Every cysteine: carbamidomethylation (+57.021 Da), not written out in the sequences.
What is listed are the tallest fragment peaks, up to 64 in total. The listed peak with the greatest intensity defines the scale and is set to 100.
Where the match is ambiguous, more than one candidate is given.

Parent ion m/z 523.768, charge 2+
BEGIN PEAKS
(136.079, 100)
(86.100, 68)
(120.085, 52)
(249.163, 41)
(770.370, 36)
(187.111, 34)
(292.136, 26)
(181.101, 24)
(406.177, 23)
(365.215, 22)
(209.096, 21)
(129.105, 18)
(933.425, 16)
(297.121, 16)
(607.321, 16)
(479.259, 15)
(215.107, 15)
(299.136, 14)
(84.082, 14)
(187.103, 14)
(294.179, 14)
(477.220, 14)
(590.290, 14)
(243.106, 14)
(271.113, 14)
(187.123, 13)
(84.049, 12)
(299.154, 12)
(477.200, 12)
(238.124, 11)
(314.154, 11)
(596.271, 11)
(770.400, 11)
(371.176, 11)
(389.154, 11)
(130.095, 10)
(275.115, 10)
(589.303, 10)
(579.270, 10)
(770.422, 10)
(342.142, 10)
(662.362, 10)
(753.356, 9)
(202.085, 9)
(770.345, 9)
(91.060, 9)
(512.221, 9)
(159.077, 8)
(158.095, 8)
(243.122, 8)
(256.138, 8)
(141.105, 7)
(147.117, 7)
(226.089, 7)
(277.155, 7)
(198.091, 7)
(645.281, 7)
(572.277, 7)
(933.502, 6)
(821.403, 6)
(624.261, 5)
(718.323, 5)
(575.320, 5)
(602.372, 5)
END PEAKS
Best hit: IYYQNAFK
Probability correct: 0.99
Next best: none close
Modified residues: none
Theoretical neutral mass: 1045.5233 Da
Share of listed intensity explained: 19%
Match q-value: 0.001
Measured neutral mass: 1045.521 Da
Stretches of unproven order: F7-K8
Annotation:
- 249.16: a2
- 277.16: b2
- 294.18: y2
- 365.22: y3
- 479.26: y4
- 590.29: y5-NH3
- 607.32: y5
- 753.36: b6
- 770.37: y6
- 933.43: y7

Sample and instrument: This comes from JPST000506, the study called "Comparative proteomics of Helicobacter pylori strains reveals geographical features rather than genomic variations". Recorded for this sample: organism: Helicobacter pylori. The digestion used trypsin.